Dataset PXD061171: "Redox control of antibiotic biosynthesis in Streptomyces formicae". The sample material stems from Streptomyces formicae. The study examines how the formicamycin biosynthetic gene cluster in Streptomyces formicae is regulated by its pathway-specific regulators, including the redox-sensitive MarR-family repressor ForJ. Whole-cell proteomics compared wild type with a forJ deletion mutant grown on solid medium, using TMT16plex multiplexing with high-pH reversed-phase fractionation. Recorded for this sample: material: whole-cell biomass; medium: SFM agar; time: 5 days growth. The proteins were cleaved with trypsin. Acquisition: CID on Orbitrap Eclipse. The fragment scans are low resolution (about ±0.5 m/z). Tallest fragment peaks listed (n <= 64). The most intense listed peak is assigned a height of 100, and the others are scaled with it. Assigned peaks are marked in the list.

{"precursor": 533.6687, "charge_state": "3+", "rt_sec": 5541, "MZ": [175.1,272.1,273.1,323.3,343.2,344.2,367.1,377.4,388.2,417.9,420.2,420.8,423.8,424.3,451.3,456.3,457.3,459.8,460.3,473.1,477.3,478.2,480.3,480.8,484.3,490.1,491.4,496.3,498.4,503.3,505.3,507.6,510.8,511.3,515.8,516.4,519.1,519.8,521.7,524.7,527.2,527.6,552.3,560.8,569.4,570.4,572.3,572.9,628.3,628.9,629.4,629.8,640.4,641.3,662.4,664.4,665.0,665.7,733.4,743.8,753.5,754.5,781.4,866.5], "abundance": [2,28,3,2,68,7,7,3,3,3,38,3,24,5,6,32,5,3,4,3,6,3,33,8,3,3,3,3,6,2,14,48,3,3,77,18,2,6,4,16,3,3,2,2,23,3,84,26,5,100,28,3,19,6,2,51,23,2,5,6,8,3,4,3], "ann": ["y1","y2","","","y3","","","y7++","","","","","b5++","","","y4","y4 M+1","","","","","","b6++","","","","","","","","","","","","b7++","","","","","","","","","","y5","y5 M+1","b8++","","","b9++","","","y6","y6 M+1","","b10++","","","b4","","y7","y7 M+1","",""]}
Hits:
* [TMTpro]-TQAQLLALLAPR [99%]
Modifications: a TMTpro tag on the N-terminus | Elemental formula: C66[13C]7H128N18[15N]2O19 | Matched intensity: 62% | Backbone bonds with an ion: 8 of 11 | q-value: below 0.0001 | Protein match: Alpha-1,2-mannosidase (KY5_7375, A0A291QLQ2) | Position in protein: 366-377 | Neutral mass: 1597.984 Da | Order not fixed by the main ion series: T1-Q4